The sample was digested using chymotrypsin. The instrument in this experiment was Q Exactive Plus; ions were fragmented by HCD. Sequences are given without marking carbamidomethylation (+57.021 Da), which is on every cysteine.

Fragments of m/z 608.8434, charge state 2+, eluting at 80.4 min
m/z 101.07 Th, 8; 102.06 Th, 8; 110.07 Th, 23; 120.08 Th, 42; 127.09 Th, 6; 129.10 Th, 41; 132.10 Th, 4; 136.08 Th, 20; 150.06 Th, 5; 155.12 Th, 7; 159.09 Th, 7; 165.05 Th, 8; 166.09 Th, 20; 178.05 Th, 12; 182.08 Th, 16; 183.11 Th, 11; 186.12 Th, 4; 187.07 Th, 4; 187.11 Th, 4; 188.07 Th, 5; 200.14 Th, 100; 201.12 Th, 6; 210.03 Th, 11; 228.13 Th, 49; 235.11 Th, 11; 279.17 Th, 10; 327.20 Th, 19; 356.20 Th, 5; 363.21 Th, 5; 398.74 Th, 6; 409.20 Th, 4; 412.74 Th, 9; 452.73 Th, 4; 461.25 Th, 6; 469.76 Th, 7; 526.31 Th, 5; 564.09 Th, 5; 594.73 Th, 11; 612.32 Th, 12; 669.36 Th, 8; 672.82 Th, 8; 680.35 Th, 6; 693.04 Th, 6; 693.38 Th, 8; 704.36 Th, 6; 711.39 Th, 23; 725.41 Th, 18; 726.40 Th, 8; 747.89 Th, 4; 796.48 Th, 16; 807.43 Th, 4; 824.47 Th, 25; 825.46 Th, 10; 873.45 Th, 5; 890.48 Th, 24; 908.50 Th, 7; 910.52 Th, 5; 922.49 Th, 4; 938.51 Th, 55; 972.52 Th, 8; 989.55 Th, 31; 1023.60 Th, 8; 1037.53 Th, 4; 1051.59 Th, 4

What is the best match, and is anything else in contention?
NLVQRNVNIF [confident, 98%]

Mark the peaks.
ion	m/z
y1	166.09
y2	279.17
y7	890.48
y8	989.55
b2	228.13
b3	327.20
b6	725.41
b6++	363.21
b7	824.47
b7++	412.74
b8	938.51
b8++	469.76
b9	1051.59
b9++	526.31
y7-NH3	873.45
y8-NH3	972.52
b8-NH3++	461.25
a2	200.14
a7	796.48
a8	910.52
immonium Q	101.07
immonium F	120.08

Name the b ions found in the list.
b2, b3, b6, b7, b8 and b9.

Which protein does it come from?
L-lactate dehydrogenase A chain (LDHA, P00338), residues 108 to 117.

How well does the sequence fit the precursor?
Error -0.1 ppm vs. calculated m/z 608.8435.

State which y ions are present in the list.
y1, y2, y7 and y8.